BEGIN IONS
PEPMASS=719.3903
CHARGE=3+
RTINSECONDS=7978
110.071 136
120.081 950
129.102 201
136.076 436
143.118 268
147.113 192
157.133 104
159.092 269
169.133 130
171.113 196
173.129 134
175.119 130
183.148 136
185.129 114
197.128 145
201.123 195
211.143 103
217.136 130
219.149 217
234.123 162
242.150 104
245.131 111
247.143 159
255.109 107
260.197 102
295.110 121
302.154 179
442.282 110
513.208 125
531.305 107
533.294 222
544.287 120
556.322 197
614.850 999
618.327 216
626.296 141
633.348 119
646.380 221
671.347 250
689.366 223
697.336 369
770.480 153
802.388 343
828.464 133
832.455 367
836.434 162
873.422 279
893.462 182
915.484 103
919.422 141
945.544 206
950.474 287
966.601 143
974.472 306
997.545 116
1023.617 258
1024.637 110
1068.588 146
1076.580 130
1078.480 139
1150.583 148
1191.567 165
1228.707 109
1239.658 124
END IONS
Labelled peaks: 147.113 = y1 +K, 531.305 = y5, 618.327 = y6 +S, 689.366 = y7 +A, 836.434 = y8 +F, 950.474 = y9 +N, 1150.583 = y11 +SL, 295.110 = b2 +M(ox)F, 513.208 = b4 +FA, 626.296 = b5 +L, 697.336 = b6 +A, 893.462 = b8 +PV, 129.102 = y1-H2O, 671.347 = y7-H2O, 120.081 = imm. F
Leading candidate: M(ox)FFALAPVLSLNFASGPMVK
How sure: 90%
Lower-ranked matches: none close
Chemical formula: C102H158N22O25S2
Calculated monoisotopic mass: 2155.1210 Da
Backbone bonds with an ion: 12 of 19
From protein: Lysosomal acid lipase/cholesteryl ester hydrolase (Lipa, Q64194)
Protein positions: 194-213
Species: Rattus norvegicus

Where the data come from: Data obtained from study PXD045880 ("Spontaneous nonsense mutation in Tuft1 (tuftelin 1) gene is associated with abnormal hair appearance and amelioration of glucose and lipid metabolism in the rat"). Source species: Rattus norvegicus. Sample conditions: strain: BXH6 recombinant inbred; material: liver; genotype: wild type. Protein cleavage by trypsin. Instrument and fragmentation method: Orbitrap Exploris 480, HCD.